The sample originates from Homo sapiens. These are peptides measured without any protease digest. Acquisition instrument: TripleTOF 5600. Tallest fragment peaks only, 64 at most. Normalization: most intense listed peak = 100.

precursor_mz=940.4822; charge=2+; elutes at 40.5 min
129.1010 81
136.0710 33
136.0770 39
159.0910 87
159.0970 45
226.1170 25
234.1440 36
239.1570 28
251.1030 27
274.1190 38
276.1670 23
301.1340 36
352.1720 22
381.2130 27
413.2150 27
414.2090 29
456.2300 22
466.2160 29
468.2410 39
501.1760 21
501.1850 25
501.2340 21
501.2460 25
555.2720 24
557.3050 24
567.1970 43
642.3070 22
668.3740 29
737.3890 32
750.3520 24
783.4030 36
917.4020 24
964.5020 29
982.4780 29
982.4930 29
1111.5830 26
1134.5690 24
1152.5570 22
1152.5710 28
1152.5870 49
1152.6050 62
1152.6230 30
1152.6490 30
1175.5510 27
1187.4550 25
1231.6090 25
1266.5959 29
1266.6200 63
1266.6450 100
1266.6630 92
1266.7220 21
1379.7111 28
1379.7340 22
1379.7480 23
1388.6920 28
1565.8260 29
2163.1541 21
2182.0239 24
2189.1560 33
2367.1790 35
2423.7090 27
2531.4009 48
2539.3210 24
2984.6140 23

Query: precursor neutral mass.
Take the m/z, subtract 1.00728, multiply what remains by 2, and you get 1878.950 Da.

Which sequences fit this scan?
* LSWNLNGLQADLSSFKS [0.99]

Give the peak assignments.
159.0910 [imm W] | 1266.6200 [y12] | 1152.5870 [y11] | 468.2410 [y4] | 234.1440 [y2] | 783.4030 [y7] | 414.2090 [internal WNL] | 668.3740 [y6] | 982.4780 [y9] | 1379.7111 [y13] | 413.2150 [internal NGLQ] | 381.2130 [y3] | 501.2460 [b4] | 1134.5690 [y11-H2O] | 555.2720 [y5]

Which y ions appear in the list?
y2, y3, y4, y5, y6, y7, y9, y11, y12 and y13.

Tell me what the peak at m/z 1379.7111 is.
Assignment for m/z 1379.7111: y13, i.e. the last 13 residues (LNGLQADLSSFKS), charge 1+.

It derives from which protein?
Low affinity immunoglobulin epsilon Fc receptor (FCER2, P06734), residues 109 to 125.

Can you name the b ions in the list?
b4.